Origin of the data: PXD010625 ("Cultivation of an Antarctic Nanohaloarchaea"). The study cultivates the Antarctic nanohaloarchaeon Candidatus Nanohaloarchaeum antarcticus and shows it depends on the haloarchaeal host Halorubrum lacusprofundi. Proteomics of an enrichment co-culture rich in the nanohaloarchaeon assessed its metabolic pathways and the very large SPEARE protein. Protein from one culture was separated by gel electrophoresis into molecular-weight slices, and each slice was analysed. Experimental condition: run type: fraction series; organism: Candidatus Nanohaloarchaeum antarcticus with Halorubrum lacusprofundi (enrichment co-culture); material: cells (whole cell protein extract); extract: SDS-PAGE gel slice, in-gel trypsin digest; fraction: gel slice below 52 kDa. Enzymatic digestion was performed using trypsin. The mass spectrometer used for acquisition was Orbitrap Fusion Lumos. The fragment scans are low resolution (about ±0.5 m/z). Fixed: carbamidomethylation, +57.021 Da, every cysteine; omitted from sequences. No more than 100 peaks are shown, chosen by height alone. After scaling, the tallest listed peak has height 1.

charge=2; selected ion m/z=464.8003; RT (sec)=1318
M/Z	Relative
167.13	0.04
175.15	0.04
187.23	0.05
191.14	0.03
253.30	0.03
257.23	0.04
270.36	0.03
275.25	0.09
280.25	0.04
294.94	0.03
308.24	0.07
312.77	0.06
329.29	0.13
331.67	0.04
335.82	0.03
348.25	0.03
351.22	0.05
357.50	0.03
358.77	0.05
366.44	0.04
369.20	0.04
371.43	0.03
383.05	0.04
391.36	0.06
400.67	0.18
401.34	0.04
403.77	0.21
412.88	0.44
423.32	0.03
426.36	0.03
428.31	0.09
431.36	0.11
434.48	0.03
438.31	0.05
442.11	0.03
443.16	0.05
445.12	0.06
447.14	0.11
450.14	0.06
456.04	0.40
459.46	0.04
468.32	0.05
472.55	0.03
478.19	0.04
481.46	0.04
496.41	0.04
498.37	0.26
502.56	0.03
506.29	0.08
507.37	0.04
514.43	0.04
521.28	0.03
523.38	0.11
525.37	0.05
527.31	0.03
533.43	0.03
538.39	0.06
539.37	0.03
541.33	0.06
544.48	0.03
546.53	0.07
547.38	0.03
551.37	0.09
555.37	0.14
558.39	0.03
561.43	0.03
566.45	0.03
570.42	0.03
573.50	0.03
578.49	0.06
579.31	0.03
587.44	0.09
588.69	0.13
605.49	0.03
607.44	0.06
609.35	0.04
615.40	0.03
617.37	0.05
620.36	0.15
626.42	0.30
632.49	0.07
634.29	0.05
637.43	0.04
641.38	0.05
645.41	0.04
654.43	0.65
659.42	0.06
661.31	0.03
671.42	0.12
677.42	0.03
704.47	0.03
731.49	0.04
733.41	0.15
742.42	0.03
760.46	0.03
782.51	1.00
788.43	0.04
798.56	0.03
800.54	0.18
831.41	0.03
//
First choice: LRIDGVKK [99%]
Chemical formula: C41H77N13O11
Theoretical neutral mass: 927.5866 Da
Error: -0.5 ppm
Intensity explained: 38%
Bond coverage: 5 of 7
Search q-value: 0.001
Observed mass: 927.586 Da
Peak labels: {"275.25": "y2", "431.36": "y4", "659.42": "y6", "498.37": "b4", "555.37": "b5", "654.43": "b6", "782.51": "b7", "257.23": "y2-H2O", "798.56": "y7-NH3", "253.30": "b2-NH3", "637.43": "b6-NH3", "626.42": "a6", "456.04": "p-H2O++"}